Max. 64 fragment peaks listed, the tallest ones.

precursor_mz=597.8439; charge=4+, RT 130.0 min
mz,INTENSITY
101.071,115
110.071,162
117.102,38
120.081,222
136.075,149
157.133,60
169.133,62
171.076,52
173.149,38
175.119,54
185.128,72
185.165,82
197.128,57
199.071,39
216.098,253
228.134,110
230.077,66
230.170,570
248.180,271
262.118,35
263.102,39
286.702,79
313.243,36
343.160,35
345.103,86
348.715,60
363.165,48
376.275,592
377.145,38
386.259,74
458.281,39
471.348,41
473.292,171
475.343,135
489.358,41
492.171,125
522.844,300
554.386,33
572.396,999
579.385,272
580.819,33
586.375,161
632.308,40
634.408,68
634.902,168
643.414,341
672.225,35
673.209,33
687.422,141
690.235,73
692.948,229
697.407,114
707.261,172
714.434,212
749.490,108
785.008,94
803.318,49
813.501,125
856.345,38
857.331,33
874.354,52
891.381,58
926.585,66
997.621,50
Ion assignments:
376.275: y1
475.343: y2
572.396: y3
286.702: y3 2+
687.422: y4
522.844: y5 2+
579.385: y6 2+
643.414: y7 2+
692.948: y8 2+
749.490: y9 2+
785.008: y10 2+
216.098: b2
363.165: b3
707.261: b6
891.381: b8
554.386: y3-H2O
634.408: y7-H2O 2+
634.902: y7-NH3 2+
199.071: b2-NH3
690.235: b6-NH3
803.318: b7-NH3
874.354: b8-NH3
157.133: int(IA-CO)
169.133: int(PV-CO)
185.128: int(IA)
197.128: int(PV)
228.134: int(VQ)
230.077: int(DN)
262.118: int(NF)
263.102: int(FD)
343.160: int(NDI)
345.103: int(DND)
377.145: int(NFD)
471.348: int(LK(+229.16))
473.292: int(K(+229.16)D)
492.171: int(FDND)
586.375: int(LK(+229.16)D)
714.434: int(QLK(+229.16)D)
101.071: imm Q
120.081: imm F
230.170: cleaved tag
Ranking:
#1 TNFDNDIALVQLK(+229.16)DPVK(+229.16), 0.99
Calculated monoisotopic mass: 2387.3466 Da
Error: -0.0 ppm
Share of listed intensity explained: 80%
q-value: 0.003
Residues the ladder does not order: T1-N2, D4-D6

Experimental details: This sample is of Mus musculus origin. Sample details: material: primary lung fibroblasts; tmt channels: control, hypoosmotic, hyperosmotic, low temperature, high temperature (duplicates) mixed in one run. Cleaved with trypsin. Fragment spectra were generated by HCD and measured on Q Exactive.